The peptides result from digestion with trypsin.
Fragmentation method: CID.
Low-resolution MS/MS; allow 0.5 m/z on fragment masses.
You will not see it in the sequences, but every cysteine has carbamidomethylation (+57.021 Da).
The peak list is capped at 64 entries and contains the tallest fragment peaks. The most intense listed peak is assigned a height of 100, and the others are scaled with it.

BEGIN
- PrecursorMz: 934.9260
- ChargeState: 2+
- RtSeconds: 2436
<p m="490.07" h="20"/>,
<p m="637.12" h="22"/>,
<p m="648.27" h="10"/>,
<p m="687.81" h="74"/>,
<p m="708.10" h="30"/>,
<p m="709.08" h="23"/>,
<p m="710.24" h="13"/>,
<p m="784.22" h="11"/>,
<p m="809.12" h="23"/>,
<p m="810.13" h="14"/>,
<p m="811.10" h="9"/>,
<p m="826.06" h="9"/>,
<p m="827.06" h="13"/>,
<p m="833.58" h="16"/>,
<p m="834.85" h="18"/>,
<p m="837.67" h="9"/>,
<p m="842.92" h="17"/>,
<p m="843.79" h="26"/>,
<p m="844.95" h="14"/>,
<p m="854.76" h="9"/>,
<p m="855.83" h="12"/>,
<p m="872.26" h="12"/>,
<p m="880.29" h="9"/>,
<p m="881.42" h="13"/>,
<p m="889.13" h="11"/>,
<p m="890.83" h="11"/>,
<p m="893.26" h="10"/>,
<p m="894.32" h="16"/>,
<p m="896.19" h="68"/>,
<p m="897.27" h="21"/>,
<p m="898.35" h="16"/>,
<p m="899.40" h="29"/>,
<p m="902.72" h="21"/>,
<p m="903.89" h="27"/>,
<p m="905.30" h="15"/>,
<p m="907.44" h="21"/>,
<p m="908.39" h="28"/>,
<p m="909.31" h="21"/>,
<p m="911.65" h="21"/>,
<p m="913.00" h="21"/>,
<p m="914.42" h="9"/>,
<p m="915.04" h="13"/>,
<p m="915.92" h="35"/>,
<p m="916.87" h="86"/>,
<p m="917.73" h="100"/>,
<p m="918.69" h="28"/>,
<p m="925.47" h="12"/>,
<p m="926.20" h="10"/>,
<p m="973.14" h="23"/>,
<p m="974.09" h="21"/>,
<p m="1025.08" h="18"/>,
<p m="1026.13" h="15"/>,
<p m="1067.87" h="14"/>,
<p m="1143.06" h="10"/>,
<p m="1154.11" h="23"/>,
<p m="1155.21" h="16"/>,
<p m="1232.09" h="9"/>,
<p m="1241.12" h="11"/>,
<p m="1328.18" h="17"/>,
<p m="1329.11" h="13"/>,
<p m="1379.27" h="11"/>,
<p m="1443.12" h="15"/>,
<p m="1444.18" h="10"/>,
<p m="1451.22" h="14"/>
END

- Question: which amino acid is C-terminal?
  Lysine (K).

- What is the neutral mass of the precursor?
  1867.837 Da, calculated as (m/z − 1.00728) × 2.

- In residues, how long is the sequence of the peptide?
  Length: 17 residues.

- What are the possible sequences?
  ALQLDSSEESTAM(+15.99)DVEK (99%)

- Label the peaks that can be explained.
  y4 = 490.07, y5 = 637.12, y6 = 708.10, y7 = 809.12, y7 isotope = 810.13, y15²⁺ = 842.92, y8 = 896.19, y8 isotope = 897.27, y16²⁺ = 899.40

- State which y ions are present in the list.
  y4, y5, y6, y7, y8, y15 and y16.

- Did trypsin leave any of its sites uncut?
  Zero.

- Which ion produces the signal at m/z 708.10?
  For m/z 708.10, the assignment is y6: the last 6 residues (AMDVEK), charge 1+.